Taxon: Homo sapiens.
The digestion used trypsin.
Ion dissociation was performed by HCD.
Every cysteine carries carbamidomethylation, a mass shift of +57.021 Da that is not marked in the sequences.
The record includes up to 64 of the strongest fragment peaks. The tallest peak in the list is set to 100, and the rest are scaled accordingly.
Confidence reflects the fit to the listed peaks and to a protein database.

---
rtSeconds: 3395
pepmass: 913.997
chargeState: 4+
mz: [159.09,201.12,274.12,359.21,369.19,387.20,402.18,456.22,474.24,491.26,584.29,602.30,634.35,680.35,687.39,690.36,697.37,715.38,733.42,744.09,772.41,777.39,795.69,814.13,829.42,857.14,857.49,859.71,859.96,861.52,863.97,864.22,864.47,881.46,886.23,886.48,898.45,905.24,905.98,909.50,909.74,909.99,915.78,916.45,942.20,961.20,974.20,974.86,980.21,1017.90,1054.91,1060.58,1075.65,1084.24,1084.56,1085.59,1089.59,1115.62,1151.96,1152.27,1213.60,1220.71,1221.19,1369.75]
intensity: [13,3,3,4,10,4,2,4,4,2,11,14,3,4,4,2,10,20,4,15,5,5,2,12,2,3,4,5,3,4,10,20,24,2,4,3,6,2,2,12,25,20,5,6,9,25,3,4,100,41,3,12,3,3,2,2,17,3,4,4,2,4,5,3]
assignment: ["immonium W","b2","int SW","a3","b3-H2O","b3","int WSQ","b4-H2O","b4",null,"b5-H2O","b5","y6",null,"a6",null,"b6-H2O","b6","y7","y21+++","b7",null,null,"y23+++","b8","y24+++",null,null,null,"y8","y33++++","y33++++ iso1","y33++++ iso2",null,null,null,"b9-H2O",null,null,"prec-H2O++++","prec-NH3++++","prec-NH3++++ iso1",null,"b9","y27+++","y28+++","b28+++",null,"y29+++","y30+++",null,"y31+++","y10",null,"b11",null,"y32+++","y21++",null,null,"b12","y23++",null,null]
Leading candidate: LSWSQLGGSPAEPIPGRQGWVSSSLTLKVTSALSR
How sure: 0.90
Molecular formula: C162H262N46O50 | From protein: Basal cell adhesion molecule (BCAM, P50895) | Residues: 483-517 | Species: Homo sapiens | Order not fixed by the main ion series: L1-S2, P10-A11, P13-I14, P15-L25, T26-L27, T30-R35